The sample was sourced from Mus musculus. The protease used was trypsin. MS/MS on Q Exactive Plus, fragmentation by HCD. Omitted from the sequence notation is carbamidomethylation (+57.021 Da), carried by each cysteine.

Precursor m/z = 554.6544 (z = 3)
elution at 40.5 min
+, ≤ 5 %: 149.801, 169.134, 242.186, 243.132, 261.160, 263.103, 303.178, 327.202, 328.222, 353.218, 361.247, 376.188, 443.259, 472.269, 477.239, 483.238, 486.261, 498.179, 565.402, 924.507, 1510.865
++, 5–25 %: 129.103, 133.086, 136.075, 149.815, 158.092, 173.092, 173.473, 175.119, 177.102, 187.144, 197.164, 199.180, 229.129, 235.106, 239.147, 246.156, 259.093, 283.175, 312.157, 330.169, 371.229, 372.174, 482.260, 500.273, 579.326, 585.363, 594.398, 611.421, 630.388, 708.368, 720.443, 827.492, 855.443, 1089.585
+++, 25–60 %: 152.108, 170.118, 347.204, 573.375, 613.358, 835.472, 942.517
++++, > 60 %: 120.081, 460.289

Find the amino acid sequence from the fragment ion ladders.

The precursor sits at m/z 554.6544 with charge 3+, so the neutral mass is 1660.941 Da.

y ladder (C-terminus first), start = water + proton (19.018):
y1 175.119: +156.101 = R
y2 246.156: +71.037 = A
y3 347.204: +101.048 = T
y4 460.289: +113.085 = L/I
y5 573.375: +113.086 = L/I
y6 720.443: +147.068 = F
y7 835.472: +115.029 = D
Mass difference, last y ion to MH+: 826.48 = a stretch of undetermined residues

b ladder as read from the N-terminus, with a proton (1.007) as the base:
b2 242.186: +241.179 = a gap that fits K + L/I (order open)
b3 371.229: +129.043 = E
b4 500.273: +129.044 = E
b5 613.358: +113.085 = L/I
b? 827.492: +214.134 = a gap that fits L/I + T (order open)
b? 942.517: +115.025 = D
b? 1089.585: +147.068 = F

What the steps support is [gap 241.179]EEL[gap 214.134]DFLLTAR; they leave the rest open. Mass does not tell L from I, so L stands for either.

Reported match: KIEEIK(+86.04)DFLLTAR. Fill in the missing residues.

241.179 Da is KI, whose residues add up to 241.179.
214.134 Da is K(+86.04), whose residues add up to 214.132.
Calculated mass 1660.940 Da; observed 1660.941 Da.

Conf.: 0.90
Ion assignments: 120.081 [immonium F], 158.092 [y1-NH3], 173.092 [int TA], 175.119 [y1], 229.129 [y2-NH3], 235.106 [int DF-CO], 242.186 [b2], 243.132 [int IE], 246.156 [y2], 259.093 [int EE], 261.160 [int FL], 263.103 [int DF], 328.222 [int IK(+86.04)], 330.169 [int K(+86.04)D], 347.204 [y3], 353.218 [b3-H2O], 371.229 [b3], 372.174 [int IEE], 376.188 [int DFL], 443.259 [y4-NH3], 460.289 [y4], 477.239 [int K(+86.04)DF], 482.260 [b4-H2O], 500.273 [b4], 573.375 [y5], 585.363 [a5], 613.358 [b5], 720.443 [y6], 827.492 [b6], 835.472 [y7], 924.507 [b7-H2O], 942.517 [b7], 1089.585 [b8]